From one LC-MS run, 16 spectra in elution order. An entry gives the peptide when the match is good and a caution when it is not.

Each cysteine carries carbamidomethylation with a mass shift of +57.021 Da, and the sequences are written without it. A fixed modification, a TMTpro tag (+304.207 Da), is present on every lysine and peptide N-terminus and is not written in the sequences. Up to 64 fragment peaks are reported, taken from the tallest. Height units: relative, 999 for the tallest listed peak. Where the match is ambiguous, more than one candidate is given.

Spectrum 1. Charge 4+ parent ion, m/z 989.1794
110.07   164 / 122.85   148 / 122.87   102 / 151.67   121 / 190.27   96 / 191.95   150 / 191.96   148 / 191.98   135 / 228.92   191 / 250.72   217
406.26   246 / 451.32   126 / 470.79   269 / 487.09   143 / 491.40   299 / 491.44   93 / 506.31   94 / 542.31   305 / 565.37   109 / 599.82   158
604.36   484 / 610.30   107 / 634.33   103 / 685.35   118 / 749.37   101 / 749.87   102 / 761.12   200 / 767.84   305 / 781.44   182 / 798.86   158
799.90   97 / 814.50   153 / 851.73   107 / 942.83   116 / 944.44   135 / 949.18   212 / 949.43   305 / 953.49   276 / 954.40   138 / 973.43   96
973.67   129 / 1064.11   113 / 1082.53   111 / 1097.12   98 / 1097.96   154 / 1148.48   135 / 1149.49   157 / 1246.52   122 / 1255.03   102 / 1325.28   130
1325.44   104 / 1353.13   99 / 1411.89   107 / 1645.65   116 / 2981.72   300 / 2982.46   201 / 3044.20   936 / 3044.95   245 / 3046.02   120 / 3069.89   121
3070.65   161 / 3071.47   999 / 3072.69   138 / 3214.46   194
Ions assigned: y1 at 451.32, y2 at 565.37, y4 at 781.44, y6 at 953.49, y7 at 1082.53, y8^2 at 610.30, y14^2 at 954.40, y17^2 at 1097.96, y18^2 at 1148.48, b1 at 406.26, b3 at 604.36, b5 at 814.50, y20-17^2 at 1255.03, imm(H) at 110.07
Shortlist:
* TPTPLM[Oxidation]ANDS[Phospho]TETSEAGEEEEDHEGDSENK (65%)
* TPTPLM[Oxidation]ANDST[Phospho]ETSEAGEEEEDHEGDSENK (20%)

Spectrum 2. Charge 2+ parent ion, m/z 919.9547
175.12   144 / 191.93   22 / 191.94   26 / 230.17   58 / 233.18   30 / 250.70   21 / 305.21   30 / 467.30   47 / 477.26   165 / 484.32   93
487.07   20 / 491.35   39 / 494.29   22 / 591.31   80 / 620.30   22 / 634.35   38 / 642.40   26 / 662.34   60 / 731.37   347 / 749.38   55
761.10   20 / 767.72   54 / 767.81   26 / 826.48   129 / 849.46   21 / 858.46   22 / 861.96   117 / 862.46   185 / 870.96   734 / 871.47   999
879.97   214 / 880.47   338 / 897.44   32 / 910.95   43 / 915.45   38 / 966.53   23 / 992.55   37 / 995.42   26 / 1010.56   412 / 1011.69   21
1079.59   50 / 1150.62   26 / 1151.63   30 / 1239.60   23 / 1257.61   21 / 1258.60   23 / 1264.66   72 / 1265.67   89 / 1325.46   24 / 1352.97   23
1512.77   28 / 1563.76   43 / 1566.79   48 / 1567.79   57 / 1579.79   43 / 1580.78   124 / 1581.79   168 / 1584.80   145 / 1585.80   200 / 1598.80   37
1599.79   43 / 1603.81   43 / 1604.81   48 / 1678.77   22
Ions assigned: y1 at 175.12, y4 at 484.32, y6 at 642.40, y8 at 826.48, y10 at 1010.56, b2 at 477.26, b3 at 591.31, b4 at 662.34, y4-17 at 467.30, y10-18 at 992.55, y11-98 at 1079.59, y12-98 at 1150.62, y13-98 at 1264.66, b5-98 at 731.37, b7-98 at 915.45, b7-18 at 995.42, b11-98 at 1257.61, a4 at 634.35, precursor-98^2 at 870.96, precursor-18^2 at 910.95, whole tag at 305.21, precursor-98^2+i at 871.47, y12-98+i at 1151.63, y13-98+i at 1265.67
Shortlist:
* GDNAS[Phospho]PSPSGTPLVR (95%)

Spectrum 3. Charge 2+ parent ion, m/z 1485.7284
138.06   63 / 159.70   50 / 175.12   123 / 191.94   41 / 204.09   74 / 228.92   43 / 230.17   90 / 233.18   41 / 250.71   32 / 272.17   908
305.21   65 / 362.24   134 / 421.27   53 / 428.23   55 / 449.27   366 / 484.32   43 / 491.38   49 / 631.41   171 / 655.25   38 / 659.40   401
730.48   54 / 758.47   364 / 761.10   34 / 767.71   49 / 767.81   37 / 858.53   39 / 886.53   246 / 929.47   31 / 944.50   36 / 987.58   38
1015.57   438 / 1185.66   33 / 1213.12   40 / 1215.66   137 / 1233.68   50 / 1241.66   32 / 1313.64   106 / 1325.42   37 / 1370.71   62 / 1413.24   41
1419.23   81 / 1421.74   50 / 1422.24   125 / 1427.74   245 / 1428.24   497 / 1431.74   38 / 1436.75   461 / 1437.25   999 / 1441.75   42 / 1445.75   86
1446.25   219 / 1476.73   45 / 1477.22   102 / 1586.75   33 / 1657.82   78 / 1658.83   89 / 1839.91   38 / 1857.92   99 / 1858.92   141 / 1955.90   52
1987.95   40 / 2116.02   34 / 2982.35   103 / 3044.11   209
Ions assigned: y1 at 175.12, y2 at 272.17, y5 at 655.25, y8 at 1313.64, y14 at 1955.90, b1 at 362.24, b2 at 449.27, b4 at 659.40, b5 at 758.47, b6 at 886.53, b7 at 1015.57, b9 at 1241.66, b10 at 1370.71, b11 at 1441.75, b13 at 1657.82, y4-98 at 428.23, y8-98 at 1215.66, y10-98 at 1431.74, y14-98 at 1857.92, y14-98^2 at 929.47, a2 at 421.27, a4 at 631.41, a5 at 730.48, a6 at 858.53, a7 at 987.58, precursor-98^2 at 1436.75, precursor-18^2 at 1476.73, precursor-17^2 at 1477.22, whole tag at 305.21, precursor-98^2+i at 1437.25, b13+i at 1658.83, y14-98+i at 1858.92
Shortlist:
* GSPIVQEPEEASEPKEESS[Phospho]PR (95%)

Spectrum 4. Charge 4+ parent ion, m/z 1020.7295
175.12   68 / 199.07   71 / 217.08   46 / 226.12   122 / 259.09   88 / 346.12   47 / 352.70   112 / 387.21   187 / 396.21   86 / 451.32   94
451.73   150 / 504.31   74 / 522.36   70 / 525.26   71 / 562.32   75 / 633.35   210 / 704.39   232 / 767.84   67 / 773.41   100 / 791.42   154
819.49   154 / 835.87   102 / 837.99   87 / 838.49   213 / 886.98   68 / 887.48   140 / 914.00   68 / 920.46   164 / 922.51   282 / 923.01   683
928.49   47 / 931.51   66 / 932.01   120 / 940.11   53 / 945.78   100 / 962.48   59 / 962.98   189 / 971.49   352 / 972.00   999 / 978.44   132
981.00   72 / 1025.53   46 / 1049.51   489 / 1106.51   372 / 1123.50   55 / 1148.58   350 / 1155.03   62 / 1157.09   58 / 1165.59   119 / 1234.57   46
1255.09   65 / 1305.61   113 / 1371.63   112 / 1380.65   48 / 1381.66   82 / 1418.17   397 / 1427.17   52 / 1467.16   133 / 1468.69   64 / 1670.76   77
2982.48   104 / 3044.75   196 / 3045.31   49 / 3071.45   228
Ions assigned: y1 at 175.12, y3^2 at 226.12, b3 at 504.31, b4 at 633.35, b5 at 704.39, b6 at 791.42, b7 at 920.46, b8 at 1049.51, b9 at 1148.58, y21-17^2 at 1155.03, b6-18 at 773.41, b21-98^2 at 1157.09, internal-SEE at 346.12
Shortlist:
* AGAEASEEVPQTS[Phospho]LSSARPGTPSDHQPQEATQFER (20%)
* AGAEASEEVPQTSLS[Phospho]SARPGTPSDHQPQEATQFER (20%)
* AGAEASEEVPQTSLSS[Phospho]ARPGTPSDHQPQEATQFER (15%)
* AGAEASEEVPQTSLSSARPGT[Phospho]PSDHQPQEATQFER (15%)

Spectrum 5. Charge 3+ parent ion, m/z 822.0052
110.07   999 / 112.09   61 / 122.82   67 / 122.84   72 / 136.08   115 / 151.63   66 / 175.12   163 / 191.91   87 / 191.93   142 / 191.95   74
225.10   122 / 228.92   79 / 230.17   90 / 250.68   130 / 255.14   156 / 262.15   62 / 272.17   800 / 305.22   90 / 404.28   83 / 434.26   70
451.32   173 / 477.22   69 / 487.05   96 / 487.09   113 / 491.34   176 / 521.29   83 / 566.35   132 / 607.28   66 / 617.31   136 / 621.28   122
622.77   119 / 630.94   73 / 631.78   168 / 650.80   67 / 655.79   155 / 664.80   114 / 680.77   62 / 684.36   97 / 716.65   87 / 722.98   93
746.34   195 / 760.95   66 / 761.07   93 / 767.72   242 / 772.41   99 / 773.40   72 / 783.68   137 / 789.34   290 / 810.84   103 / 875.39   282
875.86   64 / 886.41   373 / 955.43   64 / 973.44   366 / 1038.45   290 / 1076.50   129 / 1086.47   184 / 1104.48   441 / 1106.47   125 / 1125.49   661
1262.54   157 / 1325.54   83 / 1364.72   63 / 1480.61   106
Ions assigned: y1 at 175.12, y2 at 272.17, y10^2 at 680.77, b1 at 434.26, b2 at 521.29, b3 at 684.36, b5 at 886.41, b6 at 973.44, b7 at 1104.48, b8^2 at 621.28, b9^2 at 664.80, b11^2 at 810.84, y2-17 at 255.14, y5-98 at 617.31, y6-98 at 746.34, y7-98 at 875.39, y8-98 at 1038.45, y9-98 at 1125.49, y10-98 at 1262.54, y10-98^2 at 631.78, y12-98 at 1480.61, b6-18 at 955.43, b7-18 at 1086.47, b9-18^2 at 655.79, a7 at 1076.50, precursor-98^3 at 789.34, internal-HS at 225.10, imm(H) at 110.07, imm(R-17) at 112.09, imm(Y) at 136.08, whole tag at 305.22
Shortlist:
* ESYSDSMHSYEEFS[Phospho]EPR (99%)

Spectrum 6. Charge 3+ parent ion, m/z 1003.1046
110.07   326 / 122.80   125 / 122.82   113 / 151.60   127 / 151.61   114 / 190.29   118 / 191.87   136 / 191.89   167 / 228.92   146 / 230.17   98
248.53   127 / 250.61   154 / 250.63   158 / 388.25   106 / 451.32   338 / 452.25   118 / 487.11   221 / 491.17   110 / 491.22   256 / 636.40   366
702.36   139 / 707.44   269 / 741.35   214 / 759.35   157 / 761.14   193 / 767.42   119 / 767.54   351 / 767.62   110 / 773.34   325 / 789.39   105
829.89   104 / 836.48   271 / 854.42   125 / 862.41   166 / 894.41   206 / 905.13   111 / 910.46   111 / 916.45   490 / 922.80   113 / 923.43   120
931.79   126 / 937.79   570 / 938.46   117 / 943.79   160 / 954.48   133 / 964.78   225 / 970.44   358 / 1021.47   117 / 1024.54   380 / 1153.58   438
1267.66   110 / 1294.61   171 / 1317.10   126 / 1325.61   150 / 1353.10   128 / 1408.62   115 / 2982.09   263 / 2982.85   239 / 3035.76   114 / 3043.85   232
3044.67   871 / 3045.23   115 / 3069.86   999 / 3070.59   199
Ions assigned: y1 at 451.32, y3 at 636.40, y4 at 707.44, y5 at 836.48, y7 at 1024.54, y8 at 1153.58, y10^2 at 702.36, b1 at 452.25, b5 at 854.42, y14-98^2 at 916.45, precursor-98^3 at 970.44, imm(H) at 110.07
Shortlist:
* M[Oxidation]VSSEGS[Phospho]TES[Phospho]EHLEGMEAGQK (40%)
* M[Oxidation]VSSEGS[Phospho]T[Phospho]ESEHLEGMEAGQK (30%)
* M[Oxidation]VSSEGST[Phospho]ES[Phospho]EHLEGMEAGQK (5%)

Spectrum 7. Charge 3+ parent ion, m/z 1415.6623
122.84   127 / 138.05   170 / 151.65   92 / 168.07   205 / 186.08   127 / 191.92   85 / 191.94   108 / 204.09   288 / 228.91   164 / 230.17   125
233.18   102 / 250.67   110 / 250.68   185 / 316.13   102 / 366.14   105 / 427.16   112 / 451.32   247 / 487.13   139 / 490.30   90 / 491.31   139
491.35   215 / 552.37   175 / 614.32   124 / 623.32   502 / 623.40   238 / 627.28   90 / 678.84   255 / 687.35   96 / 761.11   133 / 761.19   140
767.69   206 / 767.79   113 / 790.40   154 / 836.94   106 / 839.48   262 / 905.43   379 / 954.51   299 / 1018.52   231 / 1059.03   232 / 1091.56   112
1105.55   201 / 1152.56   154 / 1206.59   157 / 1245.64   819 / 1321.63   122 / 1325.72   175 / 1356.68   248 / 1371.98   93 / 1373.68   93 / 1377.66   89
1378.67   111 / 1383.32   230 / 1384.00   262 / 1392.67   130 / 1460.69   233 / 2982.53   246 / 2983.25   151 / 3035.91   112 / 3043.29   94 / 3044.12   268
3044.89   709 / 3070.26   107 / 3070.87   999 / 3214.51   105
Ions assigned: y1 at 451.32, y2 at 552.37, y3 at 623.40, y5 at 839.48, y6 at 954.51, y7 at 1091.56, y9 at 1245.64, y9^2 at 623.32, y10^2 at 687.35, y13^2 at 836.94, y17^2 at 1059.03, b2 at 490.30, b5 at 790.40, b6 at 905.43, b7 at 1018.52, b8 at 1105.55, b9 at 1206.59, y9-18^2 at 614.32, y10-17 at 1356.68, y10-17^2 at 678.84, b13-98 at 1460.69, internal-PMS at 316.13
Shortlist:
* GQNGEDLSTGGAS[Phospho]PSAEGEPMSESLVQPGHDSEATK (90%)
* GQNGEDLSTGGASPS[Phospho]AEGEPMSESLVQPGHDSEATK (10%)

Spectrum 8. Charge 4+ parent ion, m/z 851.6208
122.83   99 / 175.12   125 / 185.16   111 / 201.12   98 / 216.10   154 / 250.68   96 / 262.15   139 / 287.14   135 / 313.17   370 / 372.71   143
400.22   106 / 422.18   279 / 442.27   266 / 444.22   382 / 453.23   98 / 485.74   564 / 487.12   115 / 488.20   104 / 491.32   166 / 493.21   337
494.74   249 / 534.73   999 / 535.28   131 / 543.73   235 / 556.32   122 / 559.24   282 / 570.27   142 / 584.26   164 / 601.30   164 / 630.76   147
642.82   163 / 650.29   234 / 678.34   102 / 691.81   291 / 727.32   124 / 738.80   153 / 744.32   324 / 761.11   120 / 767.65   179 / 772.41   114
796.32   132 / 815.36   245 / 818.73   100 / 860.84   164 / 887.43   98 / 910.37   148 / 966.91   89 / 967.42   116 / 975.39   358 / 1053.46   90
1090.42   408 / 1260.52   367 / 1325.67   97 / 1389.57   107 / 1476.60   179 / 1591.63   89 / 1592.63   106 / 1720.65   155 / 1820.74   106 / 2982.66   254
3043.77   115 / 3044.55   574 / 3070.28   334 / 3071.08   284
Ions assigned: y1 at 175.12, y2 at 262.15, y3 at 422.18, y4 at 559.24, y6 at 744.32, y7 at 815.36, y8 at 975.39, y8^2 at 488.20, y9 at 1090.42, y11 at 1260.52, y11^2 at 630.76, y12 at 1389.57, y13 at 1476.60, y13^2 at 738.80, y14 at 1591.63, y14^2 at 796.32, y15^2 at 860.84, y16^2 at 910.37, y17^2 at 966.91, b1 at 442.27, b2 at 556.32, b5^2 at 493.21, b6^2 at 543.73, b8^2 at 650.29, b3-98^2 at 313.17, b4-98 at 772.41, b5-98 at 887.43, b5-98^2 at 444.22, b6-98^2 at 494.74, b6-18^2 at 534.73, b7-18^2 at 584.26, b8-98^2 at 601.30, b9-18^2 at 691.81, b10-18^2 at 727.32, internal-TV at 201.12, internal-NT at 216.10, internal-NTA at 287.14, internal-NTAL at 400.22, y17^2+i at 967.42, y14+i at 1592.63
Shortlist:
* HNS[Phospho]FDTVNTALVEDSEGLDCAGQHCSR (99%)

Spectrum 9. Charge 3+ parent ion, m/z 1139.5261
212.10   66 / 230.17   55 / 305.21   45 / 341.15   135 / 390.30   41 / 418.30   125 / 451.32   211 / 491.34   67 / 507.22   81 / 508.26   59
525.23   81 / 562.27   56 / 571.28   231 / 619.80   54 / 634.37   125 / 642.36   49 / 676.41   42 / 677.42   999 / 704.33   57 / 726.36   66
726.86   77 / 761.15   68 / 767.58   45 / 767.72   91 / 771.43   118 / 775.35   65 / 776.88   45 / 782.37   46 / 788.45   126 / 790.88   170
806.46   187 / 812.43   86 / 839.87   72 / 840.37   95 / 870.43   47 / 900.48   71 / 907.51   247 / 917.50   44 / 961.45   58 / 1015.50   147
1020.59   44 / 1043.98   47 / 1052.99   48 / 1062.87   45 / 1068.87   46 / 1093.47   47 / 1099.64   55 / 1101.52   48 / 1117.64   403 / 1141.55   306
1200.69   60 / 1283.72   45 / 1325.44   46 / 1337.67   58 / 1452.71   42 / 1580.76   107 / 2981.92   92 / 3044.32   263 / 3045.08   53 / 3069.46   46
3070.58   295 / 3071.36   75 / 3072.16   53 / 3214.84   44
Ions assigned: y1 at 451.32, y3 at 677.42, y4 at 806.46, y5 at 907.51, y6 at 1020.59, y7 at 1117.64, b1 at 418.30, y4-18 at 788.45, y8-98 at 1200.69, b8-17 at 1141.55, b8-17^2 at 571.28, b9-17^2 at 619.80, b10-17 at 1337.67, b11-17^2 at 726.36, b12-17 at 1580.76, b12-17^2 at 790.88, a1 at 390.30, internal-PN at 212.10, internal-NEP at 341.15, whole tag at 305.21, b11-17^2+i at 726.86
Shortlist:
* ITNHEDGSPVNEPNET[Phospho]T[Phospho]PLTEPEK (65%)
* ITNHEDGS[Phospho]PVNEPNETT[Phospho]PLTEPEK (20%)

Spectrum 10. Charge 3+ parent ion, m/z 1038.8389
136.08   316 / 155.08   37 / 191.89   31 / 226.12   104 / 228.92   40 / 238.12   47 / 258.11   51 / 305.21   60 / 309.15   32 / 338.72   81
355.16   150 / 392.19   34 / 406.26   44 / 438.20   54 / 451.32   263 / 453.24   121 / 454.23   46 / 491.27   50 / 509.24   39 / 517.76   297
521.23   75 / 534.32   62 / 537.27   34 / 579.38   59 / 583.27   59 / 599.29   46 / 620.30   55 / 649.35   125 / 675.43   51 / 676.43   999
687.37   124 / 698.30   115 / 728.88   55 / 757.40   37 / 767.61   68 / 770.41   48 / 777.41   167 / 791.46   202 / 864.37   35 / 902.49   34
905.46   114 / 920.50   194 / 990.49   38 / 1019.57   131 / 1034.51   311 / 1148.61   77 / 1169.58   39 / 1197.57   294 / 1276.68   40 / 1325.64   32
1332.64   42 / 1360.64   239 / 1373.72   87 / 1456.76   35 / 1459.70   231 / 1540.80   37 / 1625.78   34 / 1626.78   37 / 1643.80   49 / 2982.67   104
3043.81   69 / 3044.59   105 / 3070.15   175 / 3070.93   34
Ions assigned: y1 at 451.32, y2 at 579.38, y3 at 676.43, y3^2 at 338.72, y4 at 791.46, y5 at 920.50, y6 at 1019.57, y7 at 1148.61, y9 at 1276.68, y10 at 1373.72, y10^2 at 687.37, b1 at 406.26, b2 at 534.32, b3 at 649.35, b4 at 777.41, b5 at 905.46, b6 at 1034.51, b7 at 1197.57, b8 at 1360.64, b9 at 1459.70, y5-18 at 902.49, y11-98 at 1456.76, y11-98^2 at 728.88, b11-98 at 1643.80, a7 at 1169.58, a8 at 1332.64, internal-PG at 155.08, internal-PQ at 226.12, internal-QE at 258.11, internal-PGAE at 355.16, internal-PGAEV at 454.23, internal-PGAEVE at 583.27, imm(Y) at 136.08, whole tag at 305.21
Shortlist:
* TQDQQEYYVTT[Phospho]PGAEVEDPQK (95%)

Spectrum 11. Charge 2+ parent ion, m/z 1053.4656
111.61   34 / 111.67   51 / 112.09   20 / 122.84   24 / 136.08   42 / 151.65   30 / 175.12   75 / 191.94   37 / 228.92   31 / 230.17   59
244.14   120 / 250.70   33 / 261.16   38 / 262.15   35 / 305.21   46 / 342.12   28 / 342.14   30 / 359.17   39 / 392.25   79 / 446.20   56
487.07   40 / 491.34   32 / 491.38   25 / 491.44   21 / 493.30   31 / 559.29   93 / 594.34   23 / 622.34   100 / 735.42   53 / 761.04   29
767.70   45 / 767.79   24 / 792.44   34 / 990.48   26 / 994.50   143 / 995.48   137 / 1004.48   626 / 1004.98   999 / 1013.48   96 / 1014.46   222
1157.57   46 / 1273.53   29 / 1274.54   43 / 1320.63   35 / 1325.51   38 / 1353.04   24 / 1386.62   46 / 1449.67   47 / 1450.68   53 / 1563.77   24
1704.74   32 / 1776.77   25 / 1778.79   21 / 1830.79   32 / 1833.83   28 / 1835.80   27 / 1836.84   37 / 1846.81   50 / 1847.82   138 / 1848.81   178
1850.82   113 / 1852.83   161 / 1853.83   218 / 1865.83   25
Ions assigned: y1 at 175.12, y2 at 342.12, b1 at 392.25, b2 at 493.30, b3 at 622.34, b4 at 735.42, b5 at 792.44, b7 at 994.50, b8 at 1157.57, b9 at 1320.63, b10 at 1449.67, y2-98 at 244.14, y3-98 at 359.17, y4-98 at 446.20, y5-98 at 559.29, y8-98 at 1014.46, y11-98 at 1273.53, y12-98 at 1386.62, b14-98 at 1833.83, a3 at 594.34, precursor-98^2 at 1004.48, imm(R-17) at 112.09, imm(Y) at 136.08, whole tag at 305.21, precursor-98^2+i at 1004.98, y11-98+i at 1274.54, b10+i at 1450.68
Shortlist:
* STELGSDYYELSDS[Phospho]R (98%)

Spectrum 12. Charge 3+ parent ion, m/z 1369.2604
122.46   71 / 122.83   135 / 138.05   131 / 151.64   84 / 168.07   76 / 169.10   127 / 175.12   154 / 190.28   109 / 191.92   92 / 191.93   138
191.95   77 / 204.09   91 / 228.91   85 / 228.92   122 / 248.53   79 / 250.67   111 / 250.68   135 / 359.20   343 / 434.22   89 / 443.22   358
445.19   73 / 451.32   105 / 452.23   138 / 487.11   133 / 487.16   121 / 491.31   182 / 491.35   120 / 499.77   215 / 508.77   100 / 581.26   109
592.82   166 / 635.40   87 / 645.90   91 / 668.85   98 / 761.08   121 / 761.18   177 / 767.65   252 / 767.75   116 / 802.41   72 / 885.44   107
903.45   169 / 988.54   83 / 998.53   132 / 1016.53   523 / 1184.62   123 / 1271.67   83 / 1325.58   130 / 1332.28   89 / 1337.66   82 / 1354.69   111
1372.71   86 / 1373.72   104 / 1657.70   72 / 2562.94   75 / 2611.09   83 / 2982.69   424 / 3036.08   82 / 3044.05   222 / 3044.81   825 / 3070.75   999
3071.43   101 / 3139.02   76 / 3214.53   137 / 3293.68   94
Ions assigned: y1 at 175.12, y3 at 359.20, b5 at 802.41, b6 at 903.45, b6^2 at 452.23, b7 at 1016.53, b7^2 at 508.77, b9 at 1184.62, b9^2 at 592.82, b10 at 1271.67, b11 at 1372.71, b6-18 at 885.44, b6-18^2 at 443.22, b7-18 at 998.53, b7-18^2 at 499.77, b11-18 at 1354.69, a7 at 988.54, b11+i at 1373.72
Shortlist:
* GEHSSTLPASTPS[Phospho]YTSGTSPTSLSSLEEDSDSS[Phospho]PSR (15%)
* GEHSSTLPASTPSY[Phospho]TSGTSPTSLSSLEEDSDSS[Phospho]PSR (5%)
* GEHSSTLPASTPS[Phospho]YTSGTSPTSLSSLEEDS[Phospho]DSSPSR (5%)

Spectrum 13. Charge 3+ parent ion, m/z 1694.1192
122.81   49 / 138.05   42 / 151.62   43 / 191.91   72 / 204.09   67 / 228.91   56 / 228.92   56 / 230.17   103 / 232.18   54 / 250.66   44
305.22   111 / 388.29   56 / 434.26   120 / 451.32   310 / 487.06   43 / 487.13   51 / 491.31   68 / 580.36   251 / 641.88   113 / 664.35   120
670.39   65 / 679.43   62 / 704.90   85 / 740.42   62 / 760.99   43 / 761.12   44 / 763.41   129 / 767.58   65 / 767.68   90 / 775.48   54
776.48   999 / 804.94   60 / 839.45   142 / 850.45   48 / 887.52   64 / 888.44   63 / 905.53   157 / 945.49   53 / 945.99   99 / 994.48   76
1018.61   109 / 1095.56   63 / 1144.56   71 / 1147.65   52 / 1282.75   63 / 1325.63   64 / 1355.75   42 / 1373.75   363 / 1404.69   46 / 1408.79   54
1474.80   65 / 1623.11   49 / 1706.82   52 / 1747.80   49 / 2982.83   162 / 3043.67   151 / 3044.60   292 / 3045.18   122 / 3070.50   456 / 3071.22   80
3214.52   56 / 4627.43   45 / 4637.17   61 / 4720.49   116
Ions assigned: y1 at 451.32, y2 at 580.36, y3 at 679.43, y4 at 776.48, y5 at 905.53, y6 at 1018.61, y7 at 1147.65, y9 at 1373.75, y10 at 1474.80, b1 at 434.26, b3 at 664.35, b4 at 763.41, b5 at 850.45, b6 at 1282.75, b6^2 at 641.88, b7^2 at 670.39, y5-18 at 887.52, y9-18 at 1355.75, b8-98 at 1408.79, b8-98^2 at 704.90, b9-98^2 at 740.42, b10-98^2 at 804.94, b11-98^2 at 888.44, b13-98^2 at 994.48, whole tag at 305.22
Shortlist:
* ETEVSKGS[Phospho]AES[Phospho]PDEGITTTEGEGECEQTPEELEPVEK (99%)

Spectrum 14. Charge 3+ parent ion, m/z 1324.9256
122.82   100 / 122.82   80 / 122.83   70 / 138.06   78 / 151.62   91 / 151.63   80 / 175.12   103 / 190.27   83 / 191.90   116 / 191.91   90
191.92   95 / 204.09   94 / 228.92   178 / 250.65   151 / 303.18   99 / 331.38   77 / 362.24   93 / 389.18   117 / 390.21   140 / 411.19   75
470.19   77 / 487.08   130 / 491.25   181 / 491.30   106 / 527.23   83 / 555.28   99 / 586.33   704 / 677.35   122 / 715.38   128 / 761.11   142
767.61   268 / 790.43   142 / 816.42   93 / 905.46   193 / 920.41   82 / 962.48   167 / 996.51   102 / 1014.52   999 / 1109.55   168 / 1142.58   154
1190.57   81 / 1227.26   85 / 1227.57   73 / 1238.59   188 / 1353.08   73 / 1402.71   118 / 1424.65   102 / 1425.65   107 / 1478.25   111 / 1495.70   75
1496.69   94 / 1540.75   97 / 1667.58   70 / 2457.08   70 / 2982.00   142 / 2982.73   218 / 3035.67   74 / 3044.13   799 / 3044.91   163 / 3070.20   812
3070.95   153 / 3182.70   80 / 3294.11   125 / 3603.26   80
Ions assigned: y1 at 175.12, y2 at 303.18, y3 at 390.21, y5 at 586.33, y6 at 715.38, y7 at 816.42, y9 at 1014.52, y10 at 1142.58, y12 at 1402.71, b1 at 362.24, b4 at 677.35, b5 at 790.43, b6 at 905.46, b7 at 962.48, b8 at 1109.55, b9 at 1238.59, b11 at 1424.65, b12 at 1495.70, y9-18 at 996.51, y23-98^2 at 1190.57, internal-PYQ at 389.18, b11+i at 1425.65, b12+i at 1496.69
Shortlist:
* GGEELDGFEGEASS[Phospho]TSMISGASSPYQPTTEPVSQR (25%)
* GGEELDGFEGEAS[Phospho]STSMISGASSPYQPTTEPVSQR (20%)
* GGEELDGFEGEASSTS[Phospho]MISGASSPYQPTTEPVSQR (15%)
* GGEELDGFEGEASSTSMISGASS[Phospho]PYQPTTEPVSQR (15%)

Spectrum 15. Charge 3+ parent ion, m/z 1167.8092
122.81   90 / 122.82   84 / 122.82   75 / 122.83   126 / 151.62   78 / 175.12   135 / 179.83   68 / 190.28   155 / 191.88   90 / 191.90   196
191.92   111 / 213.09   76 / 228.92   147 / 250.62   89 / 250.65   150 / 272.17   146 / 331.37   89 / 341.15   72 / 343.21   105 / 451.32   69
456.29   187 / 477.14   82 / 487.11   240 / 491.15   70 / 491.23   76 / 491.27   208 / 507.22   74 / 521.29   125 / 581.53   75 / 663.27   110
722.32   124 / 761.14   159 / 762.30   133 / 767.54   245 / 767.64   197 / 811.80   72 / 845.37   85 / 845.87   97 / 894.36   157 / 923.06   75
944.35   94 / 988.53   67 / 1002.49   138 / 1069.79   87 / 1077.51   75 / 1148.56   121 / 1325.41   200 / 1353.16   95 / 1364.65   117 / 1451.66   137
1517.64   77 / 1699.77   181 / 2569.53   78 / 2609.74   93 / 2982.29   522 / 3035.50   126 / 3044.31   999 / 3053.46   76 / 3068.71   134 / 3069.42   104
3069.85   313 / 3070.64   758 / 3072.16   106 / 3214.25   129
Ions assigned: y1 at 175.12, y2 at 272.17, y3 at 343.21, y4 at 456.29, y10 at 1148.56, y12 at 1364.65, y13 at 1451.66, y15 at 1699.77, b2 at 521.29, b6^2 at 507.22, b9-98^2 at 663.27
Shortlist:
* TDSTHS[Phospho]S[Phospho]NESEYTFSSEFAETEDIAPR (20%)
* TDST[Phospho]HSS[Phospho]NESEYTFSSEFAETEDIAPR (20%)
* TDS[Phospho]THSS[Phospho]NESEYTFSSEFAETEDIAPR (15%)
* TDST[Phospho]HS[Phospho]SNESEYTFSSEFAETEDIAPR (5%)

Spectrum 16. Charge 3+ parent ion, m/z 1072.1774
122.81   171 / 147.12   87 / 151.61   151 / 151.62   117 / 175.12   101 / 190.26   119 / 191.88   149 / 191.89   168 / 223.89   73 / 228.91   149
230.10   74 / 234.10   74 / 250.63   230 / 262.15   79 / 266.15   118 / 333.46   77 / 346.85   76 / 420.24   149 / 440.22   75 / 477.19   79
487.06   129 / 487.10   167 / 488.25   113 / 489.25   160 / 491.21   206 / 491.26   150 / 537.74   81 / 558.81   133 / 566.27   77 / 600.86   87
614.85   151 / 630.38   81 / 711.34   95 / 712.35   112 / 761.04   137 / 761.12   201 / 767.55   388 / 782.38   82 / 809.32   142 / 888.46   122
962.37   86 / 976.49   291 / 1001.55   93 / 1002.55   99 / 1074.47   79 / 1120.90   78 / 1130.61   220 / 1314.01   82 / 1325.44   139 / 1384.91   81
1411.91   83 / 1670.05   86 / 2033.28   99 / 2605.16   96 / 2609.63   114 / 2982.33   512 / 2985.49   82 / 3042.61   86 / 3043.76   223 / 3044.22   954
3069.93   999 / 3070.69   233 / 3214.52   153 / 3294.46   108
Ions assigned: y1 at 175.12, y2 at 262.15, y4 at 488.25, y7 at 809.32, y10 at 1074.47, y10^2 at 537.74, b1 at 420.24, b3 at 630.38, b5 at 888.46, b6 at 1001.55, y7-98 at 711.34, y8-98 at 782.38, y9-98^2 at 440.22, y10-98 at 976.49, precursor at 3214.52
Shortlist:
* DPLEEIQPLNDLDESQPPAPGS[Phospho]PESR (90%)

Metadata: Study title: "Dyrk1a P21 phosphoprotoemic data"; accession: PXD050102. Taxon: Mus musculus. Sample conditions: material: whole brain; time: postnatal day 21; extract: phosphopeptide immunoaffinity enrichment. The proteins underwent trypsin digestion. Fragmentation by HCD; spectra measured on Orbitrap Fusion.